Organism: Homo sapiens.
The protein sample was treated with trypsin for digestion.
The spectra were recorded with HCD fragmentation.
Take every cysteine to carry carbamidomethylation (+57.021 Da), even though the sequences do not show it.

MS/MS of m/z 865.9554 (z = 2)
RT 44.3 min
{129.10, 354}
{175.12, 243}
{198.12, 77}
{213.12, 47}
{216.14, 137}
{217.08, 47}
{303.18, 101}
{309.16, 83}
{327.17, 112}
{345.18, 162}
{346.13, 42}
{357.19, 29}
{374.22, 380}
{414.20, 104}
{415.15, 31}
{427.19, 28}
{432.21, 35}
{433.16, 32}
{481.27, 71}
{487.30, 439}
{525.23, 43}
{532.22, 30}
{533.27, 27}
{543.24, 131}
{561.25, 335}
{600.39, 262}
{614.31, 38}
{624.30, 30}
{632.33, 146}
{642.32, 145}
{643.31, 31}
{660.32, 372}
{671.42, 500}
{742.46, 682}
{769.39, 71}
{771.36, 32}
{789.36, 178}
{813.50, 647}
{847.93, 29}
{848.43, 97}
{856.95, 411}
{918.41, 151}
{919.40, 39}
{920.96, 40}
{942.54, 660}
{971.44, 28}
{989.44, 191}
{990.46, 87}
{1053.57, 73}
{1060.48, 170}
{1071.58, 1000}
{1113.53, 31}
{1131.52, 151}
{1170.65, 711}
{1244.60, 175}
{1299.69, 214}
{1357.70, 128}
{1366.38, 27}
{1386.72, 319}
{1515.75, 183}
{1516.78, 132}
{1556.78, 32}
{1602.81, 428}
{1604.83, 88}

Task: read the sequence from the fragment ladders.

The precursor appears at m/z 865.9554 with charge 2+; its neutral mass is 1729.896 Da.

y series, reading in from the C-terminus, initial value water plus a proton (19.018):
y1 175.12: +156.10 = R
y2 303.18: +128.06 = Q
y3 374.22: +71.04 = A
y4 487.30: +113.08 = L/I
y5 600.39: +113.09 = L/I
y6 671.42: +71.03 = A
y7 742.46: +71.04 = A
y8 813.50: +71.04 = A
y9 942.54: +129.04 = E
y10 1071.58: +129.04 = E
y11 1170.65: +99.07 = V
y12 1299.69: +129.04 = E
y13 1386.72: +87.03 = S
y15 1602.81: +216.09 = a mass that would fit D + T, or E + S
Spacing between the final y ion and MH+: 128.09 = K

b ladder, starting at 1.007 for a proton, read from the N-terminus:
b2 216.14: +215.13 = a mass that would fit K + S
b3 345.18: +129.04 = E
b4 432.21: +87.03 = S
b5 561.25: +129.04 = E
b6 660.32: +99.07 = V
b7 789.36: +129.04 = E
b8 918.41: +129.05 = E
b9 989.44: +71.03 = A
b10 1060.48: +71.04 = A
b11 1131.52: +71.04 = A
b12 1244.60: +113.08 = L/I
b13 1357.70: +113.10 = L/I
b15 1556.78: +199.08 = a mass that would fit A + Q
Gap between the last b ion and the whole peptide (MH+, less water): 156.11 = R

Given the precursor mass, the b ion at 216.14 and the y ion at 1602.81 break bonds that are 87.04 apart: S

With a calculated mass of 1729.885 Da, KSESEVEEAAAIIAQR is the matched peptide. These steps cannot tell L from I.

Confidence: very strong
Peak identities:
175.12,y1
198.12,b2-H2O
216.14,b2
217.08,int(SE)
303.18,y2
327.17,b3-H2O
345.18,b3
346.13,int(ESE)
357.19,y3-NH3
374.22,y3
414.20,b4-H2O
432.21,b4
433.16,int(SESE)
487.30,y4
543.24,b5-H2O
561.25,b5
600.39,y5
632.33,a6
642.32,b6-H2O
660.32,b6
671.42,y6
742.46,y7
771.36,b7-H2O
789.36,b7
813.50,y8
856.95,precursor-H2O++
918.41,b8
942.54,y9
971.44,b9-H2O
989.44,b9
1053.57,y10-H2O
1060.48,b10
1071.58,y10
1131.52,b11
1170.65,y11
1244.60,b12
1299.69,y12
1357.70,b13
1386.72,y13
1556.78,b15
1602.81,y15